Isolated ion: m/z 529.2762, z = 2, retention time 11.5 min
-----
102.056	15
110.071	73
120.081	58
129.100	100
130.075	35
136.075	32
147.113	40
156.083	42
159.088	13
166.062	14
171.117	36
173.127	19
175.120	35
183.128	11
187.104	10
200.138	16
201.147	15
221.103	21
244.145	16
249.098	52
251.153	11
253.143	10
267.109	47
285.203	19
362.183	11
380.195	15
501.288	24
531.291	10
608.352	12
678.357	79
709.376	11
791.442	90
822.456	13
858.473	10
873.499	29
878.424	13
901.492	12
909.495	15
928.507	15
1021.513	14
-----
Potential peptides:
- EHLFQVER: confident
Mods: none; Chemical formula: C47H72N14O14; Bond coverage: 5 of 7; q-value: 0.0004; Neutral mass: 1056.538 Da
Marked peaks: 175.120 -> y1, 531.291 -> y4, 678.357 -> y5, 791.442 -> y6, 928.507 -> y7, 267.109 -> b2, 380.195 -> b3, 249.098 -> b2-H2O, 362.183 -> b3-H2O, 102.056 -> a1, 251.153 -> int. HL, 110.071 -> H immonium, 120.081 -> F immonium

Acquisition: enzyme=trypsin.